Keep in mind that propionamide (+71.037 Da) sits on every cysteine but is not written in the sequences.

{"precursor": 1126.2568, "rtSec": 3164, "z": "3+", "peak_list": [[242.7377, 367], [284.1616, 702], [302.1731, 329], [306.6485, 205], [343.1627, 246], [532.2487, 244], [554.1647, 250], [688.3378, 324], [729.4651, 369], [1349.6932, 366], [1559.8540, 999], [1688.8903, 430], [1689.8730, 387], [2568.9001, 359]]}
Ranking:
- TSLLDNM(ox)IGVGDMVLLEPLNEETFINNLKK	30%
- TSLLDNMIGVGDM(ox)VLLEPLNEETFINNLKK	25%
The peaks do not settle the modification site.
Explained peaks, assuming the first:
284.1616  b3-H2O
302.1731  b3
343.1627  int(LDN)
729.4651  y6
1559.8540  y13
1688.8903  b16

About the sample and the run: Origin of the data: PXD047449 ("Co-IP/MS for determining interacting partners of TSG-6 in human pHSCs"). Sample source (organism): Homo sapiens. The sample: material: primary hepatic stellate cells; treatment: vehicle (PBS); time: 2 h; extract: anti-His tag co-immunoprecipitation. Enzyme: trypsin. The instrument was Orbitrap Fusion, and the fragmentation method was HCD.